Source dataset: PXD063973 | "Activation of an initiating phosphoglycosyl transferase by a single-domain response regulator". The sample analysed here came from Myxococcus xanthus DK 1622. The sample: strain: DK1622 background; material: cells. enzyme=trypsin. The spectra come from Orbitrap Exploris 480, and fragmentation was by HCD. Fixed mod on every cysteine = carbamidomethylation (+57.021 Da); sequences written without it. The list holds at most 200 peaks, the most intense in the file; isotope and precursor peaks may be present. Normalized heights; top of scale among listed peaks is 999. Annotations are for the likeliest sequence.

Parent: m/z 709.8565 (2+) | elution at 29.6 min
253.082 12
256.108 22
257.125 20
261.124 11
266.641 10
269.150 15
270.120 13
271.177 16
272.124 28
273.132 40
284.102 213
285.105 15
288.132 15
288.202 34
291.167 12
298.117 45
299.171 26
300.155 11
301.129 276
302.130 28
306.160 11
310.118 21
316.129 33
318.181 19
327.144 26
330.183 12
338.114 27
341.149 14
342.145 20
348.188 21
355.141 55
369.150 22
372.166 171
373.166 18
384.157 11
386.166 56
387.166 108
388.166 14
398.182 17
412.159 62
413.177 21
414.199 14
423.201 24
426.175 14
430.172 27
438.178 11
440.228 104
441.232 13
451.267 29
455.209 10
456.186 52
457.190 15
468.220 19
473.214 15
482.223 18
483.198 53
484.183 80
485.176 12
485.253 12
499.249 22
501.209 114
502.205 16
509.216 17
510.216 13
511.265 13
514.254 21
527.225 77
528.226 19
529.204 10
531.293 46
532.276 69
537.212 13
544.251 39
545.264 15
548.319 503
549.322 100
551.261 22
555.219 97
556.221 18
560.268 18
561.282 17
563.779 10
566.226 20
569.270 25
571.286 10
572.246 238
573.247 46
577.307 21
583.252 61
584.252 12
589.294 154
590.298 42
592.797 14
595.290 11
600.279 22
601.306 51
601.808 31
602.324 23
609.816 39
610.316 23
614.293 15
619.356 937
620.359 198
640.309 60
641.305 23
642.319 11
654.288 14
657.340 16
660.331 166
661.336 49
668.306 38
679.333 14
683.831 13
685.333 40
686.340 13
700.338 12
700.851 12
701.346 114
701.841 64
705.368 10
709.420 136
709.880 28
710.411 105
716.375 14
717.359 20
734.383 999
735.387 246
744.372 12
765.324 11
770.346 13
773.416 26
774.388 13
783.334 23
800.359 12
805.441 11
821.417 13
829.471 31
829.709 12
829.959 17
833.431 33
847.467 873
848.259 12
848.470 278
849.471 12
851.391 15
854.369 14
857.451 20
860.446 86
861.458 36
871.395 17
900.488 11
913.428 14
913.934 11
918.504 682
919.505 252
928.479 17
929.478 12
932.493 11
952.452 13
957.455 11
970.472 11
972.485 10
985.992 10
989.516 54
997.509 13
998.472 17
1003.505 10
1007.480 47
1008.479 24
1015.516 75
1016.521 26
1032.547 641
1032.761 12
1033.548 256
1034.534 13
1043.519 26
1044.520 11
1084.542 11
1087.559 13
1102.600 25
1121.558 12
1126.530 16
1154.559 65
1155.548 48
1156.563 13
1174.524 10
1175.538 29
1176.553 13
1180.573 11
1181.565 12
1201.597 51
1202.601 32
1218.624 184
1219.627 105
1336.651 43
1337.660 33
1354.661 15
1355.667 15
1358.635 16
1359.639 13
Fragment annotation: 261.124: internal PY, 271.177: y2-17, 273.132: internal WN-28, 288.132: internal EW-28, 288.202: y2, 298.117: internal EW-18, 299.171: internal NAL, 300.155: internal ALD, 301.129: internal WN, 302.130: internal WN M+1, 316.129: internal EW, 372.166: internal WNA, 373.166: internal WNA M+1, 387.166: b3, 388.166: b3 M+1, 412.159: internal EWN-18, 414.199: internal NALD, 430.172: internal EWN, 451.267: y3, 473.214: a4, 483.198: b4-18, 484.183: b4-17, 485.253: internal WNAL, 501.209: b4, 531.293: y4-17, 544.251: a5, 548.319: y4, 549.322: y4 M+1, 555.219: b5-17, 556.221: b5-17 M+1, 572.246: b5, 573.247: b5 M+1, 601.306: y10-17^2, 601.808: y10-17^2 M+1, 602.324: y5-17, 609.816: y10^2, 610.316: y10^2 M+1, 619.356: y5, 620.359: y5 M+1, 668.306: b6-17, 685.333: b6, 686.340: b6 M+1, 700.851: parent-18^2, 701.346: parent-17^2, 716.375: y6-18, 717.359: y6-17, 734.383: y6, 735.387: y6 M+1, 783.334: b7-17, 800.359: b7, 847.467: y7, 848.470: y7 M+1, 849.471: y7 M+2, 854.369: b8-17, 871.395: b8, 900.488: y8-18, 918.504: y8, 919.505: y8 M+1, 1015.516: y9-17, 1016.521: y9-17 M+1, 1032.547: y9, 1033.548: y9 M+1, 1201.597: y10-17, 1202.601: y10-17 M+1, 1218.624: y10, 1219.627: y10 M+1
Match: AEWNALDAPYLR
Probability correct: 0.99
Calculated monoisotopic mass: 1417.6990 Da
Precursor mass error: -0.4 ppm
Backbone bonds with an ion: 9 of 11
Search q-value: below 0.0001
Protein match: Iron-containing redox enzyme family protein (MXAN_5957, Q1CZS9)
Organism: Myxococcus xanthus
Precursor neutral mass: 1417.698 Da
Likely co-fragmented peptide: GVDLEVHAGEFISIAGPSGSGK (3+, m/z 709.69): 272.124: b3, 291.167: y3, 348.188: y4, 514.254: b5, 532.276: y6, 589.294: y7, 660.331: y8, 773.416: y9, 821.417: b8, 860.446: y10, 1007.480: b10, 1354.661: b13